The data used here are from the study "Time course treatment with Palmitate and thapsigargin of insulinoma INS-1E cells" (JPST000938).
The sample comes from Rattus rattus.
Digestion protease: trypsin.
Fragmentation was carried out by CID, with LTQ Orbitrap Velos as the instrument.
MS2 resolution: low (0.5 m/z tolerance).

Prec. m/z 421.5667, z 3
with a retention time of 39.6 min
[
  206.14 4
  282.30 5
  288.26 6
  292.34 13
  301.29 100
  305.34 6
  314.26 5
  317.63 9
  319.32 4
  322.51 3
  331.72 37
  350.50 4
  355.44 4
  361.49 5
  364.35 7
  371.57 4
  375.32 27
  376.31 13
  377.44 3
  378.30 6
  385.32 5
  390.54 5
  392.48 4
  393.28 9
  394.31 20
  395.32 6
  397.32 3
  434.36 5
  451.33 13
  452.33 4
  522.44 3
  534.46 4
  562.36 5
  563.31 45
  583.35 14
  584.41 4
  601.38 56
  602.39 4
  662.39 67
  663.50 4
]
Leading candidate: [+304.2054]-EEVPTDLR (confidence 0.95)
Monoisotopic mass: 1261.6821 Da
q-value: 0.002
Source protein: BSD domain containing 1 (Bsdc1, A0A8I6AS17)
Precursor neutral mass: 1261.678 Da
Order taken from the database: P4-D6, L7-R8
Annotated peaks: y5²⁺ at 301.29; b3 at 662.39; y5 at 601.38; b2 at 563.31; b3²⁺ at 331.72; y5-H2O at 583.35; y5-H2O²⁺ at 292.34; y2 at 288.26; b1 at 434.36; b3 M+1 at 663.50; y5-H2O M+1 at 584.41; y5 M+1 at 602.39